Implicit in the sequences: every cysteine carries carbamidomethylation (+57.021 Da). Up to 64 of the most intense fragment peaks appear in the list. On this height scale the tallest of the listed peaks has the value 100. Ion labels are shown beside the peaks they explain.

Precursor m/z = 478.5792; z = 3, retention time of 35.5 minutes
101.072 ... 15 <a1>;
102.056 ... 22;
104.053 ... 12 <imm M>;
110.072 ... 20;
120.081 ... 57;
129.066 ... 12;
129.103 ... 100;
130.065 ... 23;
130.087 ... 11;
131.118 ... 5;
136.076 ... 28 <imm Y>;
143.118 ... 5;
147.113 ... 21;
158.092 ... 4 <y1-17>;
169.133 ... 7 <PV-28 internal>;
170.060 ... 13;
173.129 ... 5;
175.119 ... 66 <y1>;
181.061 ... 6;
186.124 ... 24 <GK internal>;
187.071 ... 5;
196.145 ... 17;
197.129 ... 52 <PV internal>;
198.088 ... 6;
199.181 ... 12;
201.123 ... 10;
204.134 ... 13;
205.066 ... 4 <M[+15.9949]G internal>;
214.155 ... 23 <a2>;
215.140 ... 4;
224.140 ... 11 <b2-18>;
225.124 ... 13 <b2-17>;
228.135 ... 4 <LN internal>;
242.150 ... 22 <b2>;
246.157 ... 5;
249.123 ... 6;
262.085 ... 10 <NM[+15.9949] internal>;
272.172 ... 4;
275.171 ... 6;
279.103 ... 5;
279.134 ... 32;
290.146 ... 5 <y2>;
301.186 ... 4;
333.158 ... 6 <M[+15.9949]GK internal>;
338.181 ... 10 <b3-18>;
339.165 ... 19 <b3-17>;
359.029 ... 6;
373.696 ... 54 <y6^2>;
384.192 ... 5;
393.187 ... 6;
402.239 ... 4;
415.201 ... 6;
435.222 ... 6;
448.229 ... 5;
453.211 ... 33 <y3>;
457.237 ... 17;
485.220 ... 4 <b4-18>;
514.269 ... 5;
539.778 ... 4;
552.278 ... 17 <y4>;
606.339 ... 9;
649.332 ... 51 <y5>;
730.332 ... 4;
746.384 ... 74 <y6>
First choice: QLNM[+15.9949]GKPPVYDR, probability 0.99
Calculated mass: 1432.7133 Da | Precursor error: +1.7 ppm | Matched intensity: 53% | Backbone bonds with an ion: 7 of 11 | Measured neutral mass: 1432.716 Da

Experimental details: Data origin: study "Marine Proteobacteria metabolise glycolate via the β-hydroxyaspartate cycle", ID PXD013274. Derived from Paracoccus denitrificans PD1222. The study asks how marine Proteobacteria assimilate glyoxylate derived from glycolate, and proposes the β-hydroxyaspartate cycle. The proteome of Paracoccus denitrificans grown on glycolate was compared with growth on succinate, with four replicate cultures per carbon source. Conditions of this sample: strain: PD1222; material: cells; time: mid-exponential phase; extract: SDS lysate, tryptic peptides (SP3). Proteolysis: trypsin. What were the spectra measured on? Q Exactive.